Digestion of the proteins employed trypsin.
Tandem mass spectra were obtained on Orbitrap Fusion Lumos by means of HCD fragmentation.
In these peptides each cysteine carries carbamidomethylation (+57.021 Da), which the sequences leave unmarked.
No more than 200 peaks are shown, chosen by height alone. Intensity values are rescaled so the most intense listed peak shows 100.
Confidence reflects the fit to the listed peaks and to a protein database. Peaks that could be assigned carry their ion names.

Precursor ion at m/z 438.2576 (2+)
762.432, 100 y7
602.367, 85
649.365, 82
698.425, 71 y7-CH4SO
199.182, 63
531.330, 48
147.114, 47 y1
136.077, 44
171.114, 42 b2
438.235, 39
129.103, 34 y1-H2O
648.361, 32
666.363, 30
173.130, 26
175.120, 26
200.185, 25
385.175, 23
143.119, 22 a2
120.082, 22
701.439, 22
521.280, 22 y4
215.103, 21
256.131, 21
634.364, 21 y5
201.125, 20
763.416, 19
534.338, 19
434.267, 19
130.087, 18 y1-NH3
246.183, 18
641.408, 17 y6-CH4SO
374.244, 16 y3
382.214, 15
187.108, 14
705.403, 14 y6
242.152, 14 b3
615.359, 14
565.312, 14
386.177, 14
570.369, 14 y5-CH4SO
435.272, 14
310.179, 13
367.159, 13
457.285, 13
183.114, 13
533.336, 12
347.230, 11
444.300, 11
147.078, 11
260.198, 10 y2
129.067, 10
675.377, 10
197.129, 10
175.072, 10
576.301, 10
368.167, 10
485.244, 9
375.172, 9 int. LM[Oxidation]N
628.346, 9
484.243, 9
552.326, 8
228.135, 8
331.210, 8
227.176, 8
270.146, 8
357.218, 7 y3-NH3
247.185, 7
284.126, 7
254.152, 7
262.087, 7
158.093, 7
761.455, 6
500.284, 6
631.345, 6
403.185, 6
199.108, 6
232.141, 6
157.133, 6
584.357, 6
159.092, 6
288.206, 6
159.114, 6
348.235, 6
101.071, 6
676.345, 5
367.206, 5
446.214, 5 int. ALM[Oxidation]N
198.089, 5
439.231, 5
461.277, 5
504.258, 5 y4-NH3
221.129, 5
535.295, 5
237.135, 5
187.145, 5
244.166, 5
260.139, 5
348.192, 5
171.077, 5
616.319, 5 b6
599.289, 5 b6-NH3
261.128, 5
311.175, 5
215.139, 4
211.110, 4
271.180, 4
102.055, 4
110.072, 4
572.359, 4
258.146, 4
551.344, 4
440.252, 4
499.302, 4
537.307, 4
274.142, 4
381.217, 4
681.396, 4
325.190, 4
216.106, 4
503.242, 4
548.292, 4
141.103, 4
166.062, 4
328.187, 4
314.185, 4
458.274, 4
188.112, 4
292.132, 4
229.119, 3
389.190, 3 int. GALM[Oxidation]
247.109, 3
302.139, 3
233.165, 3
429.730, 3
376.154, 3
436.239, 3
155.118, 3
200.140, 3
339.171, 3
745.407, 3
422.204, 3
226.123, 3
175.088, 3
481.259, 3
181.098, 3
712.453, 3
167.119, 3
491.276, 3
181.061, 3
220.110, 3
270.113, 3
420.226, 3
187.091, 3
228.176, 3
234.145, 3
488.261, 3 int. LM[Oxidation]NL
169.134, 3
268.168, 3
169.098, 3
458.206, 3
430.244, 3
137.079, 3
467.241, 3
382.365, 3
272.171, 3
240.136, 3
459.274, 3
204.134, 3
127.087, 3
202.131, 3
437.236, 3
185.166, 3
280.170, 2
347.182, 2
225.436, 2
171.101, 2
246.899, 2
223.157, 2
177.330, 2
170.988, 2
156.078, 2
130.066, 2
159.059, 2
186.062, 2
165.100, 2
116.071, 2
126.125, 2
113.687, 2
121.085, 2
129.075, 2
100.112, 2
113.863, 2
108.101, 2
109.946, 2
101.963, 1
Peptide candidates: {"LGALM[Oxidation]NLK": 0.99}
Molecular formula: C38H70N10O11S; Monoisotopic mass: 874.4946 Da; Precursor error: +6.9 ppm; Neutral mass: 874.501 Da; Order not shown by the fragments: none
Probably co-isolated: IIDVSTVK [z=2] - b2 (227.176), y2 (246.183), y3 (347.230), y4 (434.267), y5 (533.336), y6 (648.361)